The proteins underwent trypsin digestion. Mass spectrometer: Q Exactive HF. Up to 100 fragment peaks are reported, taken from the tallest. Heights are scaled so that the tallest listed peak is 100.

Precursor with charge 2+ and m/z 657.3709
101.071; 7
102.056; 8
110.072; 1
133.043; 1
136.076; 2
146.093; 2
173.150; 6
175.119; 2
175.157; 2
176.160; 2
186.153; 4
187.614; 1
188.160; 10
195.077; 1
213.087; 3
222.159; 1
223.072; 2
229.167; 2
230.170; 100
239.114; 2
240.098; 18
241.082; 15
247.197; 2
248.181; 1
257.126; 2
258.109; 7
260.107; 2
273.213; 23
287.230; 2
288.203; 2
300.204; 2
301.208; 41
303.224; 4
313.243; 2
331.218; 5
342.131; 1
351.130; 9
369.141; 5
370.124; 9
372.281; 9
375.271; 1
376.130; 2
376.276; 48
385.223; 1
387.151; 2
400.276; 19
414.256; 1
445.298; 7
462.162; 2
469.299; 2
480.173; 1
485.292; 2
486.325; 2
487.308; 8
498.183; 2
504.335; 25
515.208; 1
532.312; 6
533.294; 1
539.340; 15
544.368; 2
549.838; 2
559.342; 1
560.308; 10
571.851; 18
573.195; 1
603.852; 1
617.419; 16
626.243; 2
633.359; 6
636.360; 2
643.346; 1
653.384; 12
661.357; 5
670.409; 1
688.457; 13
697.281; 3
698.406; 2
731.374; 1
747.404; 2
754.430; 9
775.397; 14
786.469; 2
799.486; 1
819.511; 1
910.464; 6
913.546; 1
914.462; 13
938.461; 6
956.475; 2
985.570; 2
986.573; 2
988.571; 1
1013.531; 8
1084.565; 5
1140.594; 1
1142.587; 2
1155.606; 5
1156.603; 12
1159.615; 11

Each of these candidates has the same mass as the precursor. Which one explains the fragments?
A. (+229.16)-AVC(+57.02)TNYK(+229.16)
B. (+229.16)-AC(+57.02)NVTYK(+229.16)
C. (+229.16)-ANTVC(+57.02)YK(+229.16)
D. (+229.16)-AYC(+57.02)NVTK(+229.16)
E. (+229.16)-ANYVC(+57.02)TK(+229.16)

Answer: A

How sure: near certain
Fragment ions: immonium C(cam) = 133.04, immonium Y = 136.08, whole tag = 230.17, a1 = 273.21, b1 = 301.21, a2 = 372.28, int C(+57.02)TN = 376.13, y1 = 376.28, b2 = 400.28, a3 = 532.31, y2 = 539.34, b3 = 560.31, a4 = 633.36, y3-NH3 = 636.36, b4-H2O = 643.35, y3 = 653.38, b4 = 661.36, a5 = 747.40, y4 = 754.43, b5 = 775.40, a6 = 910.46, y5 = 914.46, b6 = 938.46, y6 = 1013.53